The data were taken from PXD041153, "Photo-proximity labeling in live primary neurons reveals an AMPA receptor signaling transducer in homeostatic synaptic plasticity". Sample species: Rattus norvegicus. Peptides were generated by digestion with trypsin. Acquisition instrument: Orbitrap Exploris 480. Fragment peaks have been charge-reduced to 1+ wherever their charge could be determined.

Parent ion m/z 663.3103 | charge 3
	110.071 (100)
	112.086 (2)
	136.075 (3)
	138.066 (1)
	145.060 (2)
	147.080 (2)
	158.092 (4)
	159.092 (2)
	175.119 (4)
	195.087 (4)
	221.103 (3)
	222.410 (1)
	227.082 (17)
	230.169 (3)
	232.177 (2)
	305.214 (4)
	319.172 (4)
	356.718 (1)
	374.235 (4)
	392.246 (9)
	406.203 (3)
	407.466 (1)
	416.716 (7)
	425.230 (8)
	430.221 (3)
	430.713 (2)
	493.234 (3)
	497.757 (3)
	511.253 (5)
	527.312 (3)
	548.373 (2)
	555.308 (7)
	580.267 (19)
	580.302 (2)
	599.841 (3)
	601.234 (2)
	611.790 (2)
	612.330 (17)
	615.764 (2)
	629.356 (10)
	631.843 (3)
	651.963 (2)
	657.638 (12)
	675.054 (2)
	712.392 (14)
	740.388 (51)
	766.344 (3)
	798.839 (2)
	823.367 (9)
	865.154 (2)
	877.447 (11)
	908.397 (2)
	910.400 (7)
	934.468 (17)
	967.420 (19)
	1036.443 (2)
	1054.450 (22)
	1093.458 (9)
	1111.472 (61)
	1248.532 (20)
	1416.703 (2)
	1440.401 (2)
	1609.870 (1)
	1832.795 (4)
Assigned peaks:
175.119	y(1)
319.172	y(3)
406.203	y(4)
493.234	y(5)
580.267	y(6)
766.344	y(7)
823.367	y(8)
910.400	y(9)
967.420	y(10)
1054.450	y(11)
1111.472	y(12)
1248.532	y(13)
798.839	y(16)++
392.246	b(1)
555.308	b(2)
612.330	b(3)
740.388	b(4)
877.447	b(5)
934.468	b(6)
511.253	b(7)++
611.790	b(10)++
158.092	y(1)-NH3
1036.443	y(11)-H2O
1093.458	y(12)-H2O
615.764	y(13)-H2O++
430.221	b(5)-H2O++
430.713	b(5)-NH3++
527.312	a(2)
712.392	a(4)
657.638	precursor-NH3+++
145.060	int GS
195.087	int HG
110.071	imm. H
112.086	imm. R-NH3
136.075	imm. Y
159.092	imm. W
305.214	tag ion
Call: [TMTpro]-SYGQHGSGSGWSSSSGR (high, 99%)
Modifications: a TMTpro tag on the N-terminus | Formula: C76[13C]7H123N25[15N]2O30 | Calculated mass: 1986.9105 Da | Explained intensity: 84% | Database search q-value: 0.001 | Source protein: Hornerin (HRNR, Q86YZ3) | Species: Homo sapiens | Termini: one end was not made by the enzyme